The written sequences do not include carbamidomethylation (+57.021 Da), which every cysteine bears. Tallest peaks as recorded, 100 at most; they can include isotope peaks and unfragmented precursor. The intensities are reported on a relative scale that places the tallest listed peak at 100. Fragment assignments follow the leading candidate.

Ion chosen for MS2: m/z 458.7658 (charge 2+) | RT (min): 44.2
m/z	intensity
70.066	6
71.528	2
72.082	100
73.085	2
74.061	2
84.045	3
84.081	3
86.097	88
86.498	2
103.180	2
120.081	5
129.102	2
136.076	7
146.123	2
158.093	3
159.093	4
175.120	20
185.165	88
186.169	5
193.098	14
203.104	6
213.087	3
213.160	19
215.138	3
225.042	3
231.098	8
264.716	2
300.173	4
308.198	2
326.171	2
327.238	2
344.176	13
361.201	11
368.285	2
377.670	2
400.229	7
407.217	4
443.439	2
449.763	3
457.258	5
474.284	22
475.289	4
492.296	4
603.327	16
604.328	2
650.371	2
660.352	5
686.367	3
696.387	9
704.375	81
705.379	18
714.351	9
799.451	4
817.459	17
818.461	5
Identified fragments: 72.082 [imm V] | 185.165 [a(2)] | 86.097 [imm L/I] | 704.375 [y(5)] | 474.284 [y(3)] | 175.120 [y(1)] | 213.160 [b(2)] | 705.379 [y(5) 13C] | 817.459 [y(6)] | 603.327 [y(4)] | 344.176 [y(2)-NH3] | 361.201 [y(2)] | 231.098 [internal TE] | 400.229 [y(6)-H2O++] | 203.104 [internal TE-CO] | 186.169 [a(2) 13C] | 818.461 [y(6) 13C] | 159.093 [imm W] | 799.451 [y(6)-H2O] | 475.289 [y(3) 13C] | 300.173 [internal LW] | 449.763 [precursor-H2O++] | 158.093 [y(1)-NH3] | 84.045 [imm E-H2O] | 686.367 [y(5)-H2O] | 213.087 [internal TE-H2O] | 215.138 [internal LT] | 604.328 [y(4) 13C] | 74.061 [imm T] | 73.085 [imm V 13C]
Peptide call: VLTELWR - firm
Modifications: none | Chemical formula: C43H69N11O11 | Mass error: -0.8 ppm | Share of listed intensity explained: 85% | Source protein: Phosducin domain-containing protein (FUG_LOCUS72985, A0A2H3GGY0) | Location: 139-145 | Taxon: Gibberella zeae | Order not fixed by the main ion series: none

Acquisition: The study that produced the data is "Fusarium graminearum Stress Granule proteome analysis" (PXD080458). The sample was prepared from Fusarium graminearum. Conditions of this sample: extract: stress granule-enriched fraction. For digestion, trypsin was used. Data were collected on Q Exactive.